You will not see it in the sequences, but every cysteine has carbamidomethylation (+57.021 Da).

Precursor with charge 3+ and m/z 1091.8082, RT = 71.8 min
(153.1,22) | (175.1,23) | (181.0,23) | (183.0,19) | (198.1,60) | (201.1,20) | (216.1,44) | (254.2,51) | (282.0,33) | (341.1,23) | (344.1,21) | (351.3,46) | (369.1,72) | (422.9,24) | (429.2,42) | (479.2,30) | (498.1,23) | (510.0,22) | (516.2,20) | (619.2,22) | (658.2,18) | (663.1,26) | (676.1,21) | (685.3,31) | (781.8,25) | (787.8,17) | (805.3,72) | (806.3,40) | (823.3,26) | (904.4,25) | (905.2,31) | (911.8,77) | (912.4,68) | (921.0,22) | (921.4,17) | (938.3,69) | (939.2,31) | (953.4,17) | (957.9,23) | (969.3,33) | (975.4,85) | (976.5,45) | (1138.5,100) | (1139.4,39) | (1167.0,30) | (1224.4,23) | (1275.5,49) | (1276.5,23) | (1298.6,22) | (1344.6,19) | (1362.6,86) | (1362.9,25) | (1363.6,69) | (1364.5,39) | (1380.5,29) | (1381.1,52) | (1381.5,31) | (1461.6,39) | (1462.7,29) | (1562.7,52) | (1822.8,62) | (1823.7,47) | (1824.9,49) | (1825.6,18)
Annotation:
y9: 1138.5
y11: 1362.6
y8: 975.4
y15²⁺: 911.8
y6: 805.3
y15: 1822.8
y13: 1562.7
y10: 1275.5
y15 M+1: 1823.7
y8 M+1: 976.5
y6 M+1: 806.3
y9 M+1: 1139.4
y12: 1461.6
y16²⁺: 969.3
y19²⁺: 1167.0
y12 M+1: 1462.7
y23²⁺: 1380.5
y13²⁺: 781.8
y7: 904.4
y1: 175.1
y10 M+1: 1276.5
y20²⁺: 1224.4
y4: 619.2
y2²⁺: 153.1
y23³⁺: 921.0
y11-H2O: 1344.6
Proposed peptides: {"QGLSQPTDDSCFDPYTVSHYAVGEEWER": "99%"}
Share of listed intensity explained: 47%; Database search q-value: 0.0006; Peptide ends: one end was not made by the enzyme

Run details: Proteins were cut into peptides with trypsin. For these spectra the fragmentation method was HCD. Expect fragment mass errors of up to 0.5 m/z.